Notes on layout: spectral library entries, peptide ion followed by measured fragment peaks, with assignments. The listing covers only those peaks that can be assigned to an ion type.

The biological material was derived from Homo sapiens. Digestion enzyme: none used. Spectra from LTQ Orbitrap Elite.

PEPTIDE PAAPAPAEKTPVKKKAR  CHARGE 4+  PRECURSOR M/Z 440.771
141.102 6.2 (a2)
169.097 10.1 (b2)
240.135 14.9 (b3)
374.251 10.6 (y3)
408.224 19.7 (b5)
413.785 8.3 (y7(2+))
451.617 37.1 (y12(3+))
464.309 16.6 (y8(2+))
475.297 6.5 (y13(3+))
502.346 8.6 (y4)
507.648 99.9 (y14(3+))
528.356 9.4 (y9(2+))
531.326 100.0 (y15(3+))
555.006 35.1 (y16(3+))
592.878 16.7 (y10(2+))
628.396 15.7 (y11(2+))
676.923 36.8 (y12(2+))
712.442 6.6 (y13(2+))
760.967 12.1 (y14(2+))
Certainty: 0.99